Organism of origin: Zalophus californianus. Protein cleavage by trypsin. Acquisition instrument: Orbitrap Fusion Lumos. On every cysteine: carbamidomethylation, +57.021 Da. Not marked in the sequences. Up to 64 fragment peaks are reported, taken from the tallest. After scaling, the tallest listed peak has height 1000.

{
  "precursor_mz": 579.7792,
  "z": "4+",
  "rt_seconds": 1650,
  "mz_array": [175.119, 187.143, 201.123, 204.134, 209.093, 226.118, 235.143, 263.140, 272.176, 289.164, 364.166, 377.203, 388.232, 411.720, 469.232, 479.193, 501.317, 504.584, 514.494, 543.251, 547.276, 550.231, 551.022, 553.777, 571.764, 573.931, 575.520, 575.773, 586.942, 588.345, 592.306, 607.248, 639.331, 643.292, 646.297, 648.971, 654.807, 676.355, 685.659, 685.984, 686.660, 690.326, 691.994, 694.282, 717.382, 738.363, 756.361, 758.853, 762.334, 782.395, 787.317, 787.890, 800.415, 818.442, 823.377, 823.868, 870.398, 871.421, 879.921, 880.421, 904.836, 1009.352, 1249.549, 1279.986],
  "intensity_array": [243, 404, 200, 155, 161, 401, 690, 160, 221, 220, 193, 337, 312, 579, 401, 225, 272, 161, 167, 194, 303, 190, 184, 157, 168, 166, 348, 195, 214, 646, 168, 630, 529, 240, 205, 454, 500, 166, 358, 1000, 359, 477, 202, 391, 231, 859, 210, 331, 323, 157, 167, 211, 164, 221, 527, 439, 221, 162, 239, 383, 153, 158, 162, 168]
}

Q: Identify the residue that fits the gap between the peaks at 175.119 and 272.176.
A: The separation is 97.057, consistent with proline (P) at residue mass 97.053.

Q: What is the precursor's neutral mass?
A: From (m/z − 1.00728) × 4 we get 2315.088 Da.

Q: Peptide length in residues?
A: Its length is 18 residues.

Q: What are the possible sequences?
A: DKQWIEHAQQDDEHQRPR
Certainty: 99%

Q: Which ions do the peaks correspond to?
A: [(175.12, "y1"), (226.12, "b2-H2O"), (272.18, "y2"), (411.72, "y6++"), (469.23, "b7++"), (551.02, "y17++++"), (575.52, "p-NH3++++"), (575.77, "p-NH3++++ 13C"), (586.94, "y14+++"), (646.30, "y10-NH3++"), (648.97, "y15+++"), (654.81, "y10++"), (676.36, "y5-NH3"), (690.33, "b11++"), (758.85, "y12++"), (782.40, "b6-H2O"), (823.38, "y13++"), (871.42, "y14-NH3++"), (879.92, "y14++"), (880.42, "y14++ 13C")]